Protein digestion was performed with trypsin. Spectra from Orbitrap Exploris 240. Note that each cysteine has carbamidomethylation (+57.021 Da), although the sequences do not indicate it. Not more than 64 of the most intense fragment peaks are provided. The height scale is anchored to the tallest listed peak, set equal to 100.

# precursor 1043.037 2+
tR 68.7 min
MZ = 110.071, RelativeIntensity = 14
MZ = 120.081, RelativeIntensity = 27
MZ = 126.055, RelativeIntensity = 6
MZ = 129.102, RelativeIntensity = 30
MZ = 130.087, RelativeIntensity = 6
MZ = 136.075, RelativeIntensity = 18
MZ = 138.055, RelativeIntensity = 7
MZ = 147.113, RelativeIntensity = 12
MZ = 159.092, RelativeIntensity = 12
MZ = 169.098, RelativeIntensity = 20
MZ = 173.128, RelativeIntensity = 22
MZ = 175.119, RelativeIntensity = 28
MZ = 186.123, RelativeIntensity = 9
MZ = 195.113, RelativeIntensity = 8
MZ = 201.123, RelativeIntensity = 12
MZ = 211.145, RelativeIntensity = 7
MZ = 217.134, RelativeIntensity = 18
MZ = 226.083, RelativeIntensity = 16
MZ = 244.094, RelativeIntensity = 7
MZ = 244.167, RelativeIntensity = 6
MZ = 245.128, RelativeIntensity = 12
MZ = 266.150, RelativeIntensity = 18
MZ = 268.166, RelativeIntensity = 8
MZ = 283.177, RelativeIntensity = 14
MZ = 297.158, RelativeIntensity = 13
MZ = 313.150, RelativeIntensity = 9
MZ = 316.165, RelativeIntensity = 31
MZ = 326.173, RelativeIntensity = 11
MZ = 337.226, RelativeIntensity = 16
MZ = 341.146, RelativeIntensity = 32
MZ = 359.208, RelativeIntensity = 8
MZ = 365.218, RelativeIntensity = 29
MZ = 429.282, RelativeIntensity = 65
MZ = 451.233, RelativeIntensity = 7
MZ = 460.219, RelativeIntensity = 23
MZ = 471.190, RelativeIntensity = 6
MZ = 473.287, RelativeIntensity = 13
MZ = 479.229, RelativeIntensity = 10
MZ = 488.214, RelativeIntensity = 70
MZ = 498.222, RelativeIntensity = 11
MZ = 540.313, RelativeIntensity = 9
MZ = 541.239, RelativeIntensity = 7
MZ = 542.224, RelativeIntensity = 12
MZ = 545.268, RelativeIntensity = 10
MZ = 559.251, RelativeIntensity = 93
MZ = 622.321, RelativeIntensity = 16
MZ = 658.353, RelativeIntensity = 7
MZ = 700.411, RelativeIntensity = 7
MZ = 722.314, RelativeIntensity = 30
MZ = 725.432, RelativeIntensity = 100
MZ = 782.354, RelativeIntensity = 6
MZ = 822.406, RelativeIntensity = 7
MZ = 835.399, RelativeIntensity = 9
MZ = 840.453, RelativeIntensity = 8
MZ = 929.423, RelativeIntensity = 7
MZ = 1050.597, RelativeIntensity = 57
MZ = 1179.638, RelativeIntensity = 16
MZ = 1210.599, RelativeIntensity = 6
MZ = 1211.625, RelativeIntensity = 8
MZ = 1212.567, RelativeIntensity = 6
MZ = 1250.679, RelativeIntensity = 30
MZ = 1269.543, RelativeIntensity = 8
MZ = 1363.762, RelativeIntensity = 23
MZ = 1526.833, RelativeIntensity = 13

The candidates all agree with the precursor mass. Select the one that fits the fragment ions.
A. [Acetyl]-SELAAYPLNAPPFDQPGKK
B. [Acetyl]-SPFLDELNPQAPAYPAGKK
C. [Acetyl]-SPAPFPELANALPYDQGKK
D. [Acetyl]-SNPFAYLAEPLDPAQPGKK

It is D, [Acetyl]-SNPFAYLAEPLDPAQPGKK.

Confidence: 0.99
Assigned peaks: imm. F 120.08, y1-H2O 129.10, y1-NH3 130.09, imm. Y 136.08, y1 147.11, int PA 169.10, int GK 186.12, int PL 211.15, int PF-CO 217.13, b2-H2O 226.08, b2 244.09, int PF 245.13, int PGK 283.18, int PAQ 297.16, a3 313.15, int PFA 316.17, int PLD 326.17, b3 341.15, y4 429.28, int PAQPG 451.23, a4 460.22, b4-NH3 471.19, int PFAY 479.23, b4 488.21, y5-NH3 540.31, b5-H2O 541.24, b5-NH3 542.22, b5 559.25, int PLDPAQ 622.32, b6 722.31, y7 725.43, b7 835.40, y8 840.45, y10 1050.60, y11 1179.64, y12 1250.68, y13 1363.76, y14 1526.83